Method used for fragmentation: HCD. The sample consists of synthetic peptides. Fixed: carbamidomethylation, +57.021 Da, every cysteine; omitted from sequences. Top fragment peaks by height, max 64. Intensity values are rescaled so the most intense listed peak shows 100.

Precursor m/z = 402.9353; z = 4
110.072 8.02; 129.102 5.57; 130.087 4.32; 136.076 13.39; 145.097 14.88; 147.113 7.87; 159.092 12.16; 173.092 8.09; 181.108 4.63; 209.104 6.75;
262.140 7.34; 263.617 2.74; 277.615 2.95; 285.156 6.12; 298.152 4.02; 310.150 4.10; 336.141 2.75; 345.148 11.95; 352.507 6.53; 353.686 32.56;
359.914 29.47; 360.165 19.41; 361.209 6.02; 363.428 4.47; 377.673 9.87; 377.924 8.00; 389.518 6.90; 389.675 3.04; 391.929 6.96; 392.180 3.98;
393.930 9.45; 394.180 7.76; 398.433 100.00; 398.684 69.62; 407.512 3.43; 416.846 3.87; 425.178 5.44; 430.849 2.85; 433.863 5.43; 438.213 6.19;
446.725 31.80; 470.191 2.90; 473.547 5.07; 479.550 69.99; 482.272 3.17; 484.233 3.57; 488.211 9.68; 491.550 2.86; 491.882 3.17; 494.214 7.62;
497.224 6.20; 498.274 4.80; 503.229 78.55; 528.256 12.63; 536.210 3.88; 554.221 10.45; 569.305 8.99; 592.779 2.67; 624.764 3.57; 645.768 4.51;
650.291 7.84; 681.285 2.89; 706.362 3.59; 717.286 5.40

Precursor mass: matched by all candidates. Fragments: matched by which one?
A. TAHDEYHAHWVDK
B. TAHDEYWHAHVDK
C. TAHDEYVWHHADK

B
Totals of matched b and y ions: 22 for A, 26 for B and 18 for C.

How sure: 0.99
Assignments:
- 398.433: prec-H2O++++
- 503.229: y12+++
- 479.550: y11+++
- 398.684: prec-H2O++++ isotope
- 353.686: y6++
- 446.725: y7++
- 359.914: y11++++
- 360.165: y11++++ isotope
- 145.097: a2
- 136.076: immonium Y
- 528.256: y8++
- 159.092: immonium W
- 554.221: b5
- 377.673: y12++++
- 488.211: b12+++
- 569.305: y5
- 173.092: b2
- 110.072: immonium H
- 377.924: y12++++ isotope
- 147.113: y1
- 650.291: y10++
- 262.140: y2
- 209.104: internal AH
- 352.507: y8+++
- 438.213: y7-NH3++
- 285.156: y5++
- 361.209: y3
- 129.102: y1-H2O
- 425.178: b4
- 433.863: y10+++
- 717.286: b6
- 181.108: y3++
- 130.087: y1-NH3
- 310.150: b3
- 298.152: y7+++
- 536.210: b5-H2O
- 416.846: b10+++
- 706.362: y6
- 624.764: b10++
- 277.615: b5++
- 592.779: y9++